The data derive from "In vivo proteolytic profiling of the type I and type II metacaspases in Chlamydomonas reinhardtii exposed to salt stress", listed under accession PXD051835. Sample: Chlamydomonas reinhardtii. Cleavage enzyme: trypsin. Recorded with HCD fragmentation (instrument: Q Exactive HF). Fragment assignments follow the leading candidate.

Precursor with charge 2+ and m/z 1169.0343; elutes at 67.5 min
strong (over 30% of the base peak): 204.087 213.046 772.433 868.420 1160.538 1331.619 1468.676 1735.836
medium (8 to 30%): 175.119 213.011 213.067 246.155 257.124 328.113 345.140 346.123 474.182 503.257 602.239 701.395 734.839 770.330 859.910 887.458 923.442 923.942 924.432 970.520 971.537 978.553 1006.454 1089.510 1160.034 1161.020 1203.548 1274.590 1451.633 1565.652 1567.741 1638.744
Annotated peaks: 1468.676 y14, 1331.619 y13, 868.420 y17^2, 1735.836 y17, 772.433 y7, 1160.538 precursor-NH3^2, 602.239 b5, 887.458 y8, 1006.454 b9, 474.182 b4, 257.124 int. QQ, 346.123 b3, 923.942 y18-NH3^2, 734.839 y14^2, 1203.548 y11, 1567.741 y15, 1160.034 precursor-H2O^2, 345.140 int. SEQ, 1274.590 y12, 503.257 y4, 1451.633 y14-NH3, 923.442 y18-H2O^2, 246.155 y2, 175.119 y1, 1089.510 y10, 1565.652 b15, 701.395 y6, 328.113 b3-H2O, 859.910 y17-NH3^2, 770.330 b7
Call: [+42.0106]-SSEQQPAVHGANSDDAVVQEAR, secure, 99%
Modified residues: acetylation on the N-terminus
Share of listed intensity explained: 78%
Observed mass: 2336.054 Da